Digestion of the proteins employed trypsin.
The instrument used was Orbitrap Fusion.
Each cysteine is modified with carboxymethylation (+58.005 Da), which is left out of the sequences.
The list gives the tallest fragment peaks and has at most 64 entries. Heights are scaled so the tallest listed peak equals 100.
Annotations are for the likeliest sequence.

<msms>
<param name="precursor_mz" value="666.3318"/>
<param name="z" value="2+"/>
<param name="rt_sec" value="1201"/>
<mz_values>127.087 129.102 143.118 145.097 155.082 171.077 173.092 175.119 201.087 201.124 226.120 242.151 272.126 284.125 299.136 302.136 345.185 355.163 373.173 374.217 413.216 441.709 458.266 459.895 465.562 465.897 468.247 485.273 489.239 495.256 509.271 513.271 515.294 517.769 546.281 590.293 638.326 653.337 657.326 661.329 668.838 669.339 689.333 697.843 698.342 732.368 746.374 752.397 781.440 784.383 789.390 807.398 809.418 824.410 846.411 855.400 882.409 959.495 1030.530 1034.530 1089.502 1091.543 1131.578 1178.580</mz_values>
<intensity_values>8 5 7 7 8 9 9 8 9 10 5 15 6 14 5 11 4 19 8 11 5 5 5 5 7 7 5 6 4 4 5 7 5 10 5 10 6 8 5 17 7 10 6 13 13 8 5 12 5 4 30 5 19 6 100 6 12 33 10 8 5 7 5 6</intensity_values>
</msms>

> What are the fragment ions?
{"y1 +R": 175.119, "y3 +AQ": 374.217, "y4 +D": 489.239, "y5 +T": 590.293, "y6 +A": 661.329, "y7 +A": 732.368, "y8 +G": 789.390, "y9 +G": 846.411, "y10 +L": 959.495, "y11 +A": 1030.530, "y12 +T": 1131.578, "b2 +AE": 201.087, "b3 +T": 302.136, "b4 +A": 373.173, "b3-H2O": 284.125, "b4-H2O": 355.163, "b5-H2O": 468.247, "a2": 173.092, "p-H2O++": 657.326, "internal ALG": 242.151}

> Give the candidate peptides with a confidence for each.
1. AETALGGAATDAQR [very high]

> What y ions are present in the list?
y1, y3, y4, y5, y6, y7, y8, y9, y10, y11 and y12.

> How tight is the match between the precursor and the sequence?
The error is +1.0 ppm relative to the theoretical m/z of 666.3311.

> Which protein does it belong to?
Laminin subunit gamma-2 (LAMC2, A0A4X1TYB6), residues 991 to 1004 (not unique: other genes encoding it, 7).

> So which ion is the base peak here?
The ion observed at m/z 846.411 is y9. It represents the last 9 residues (GGAATDAQR), charge 1+.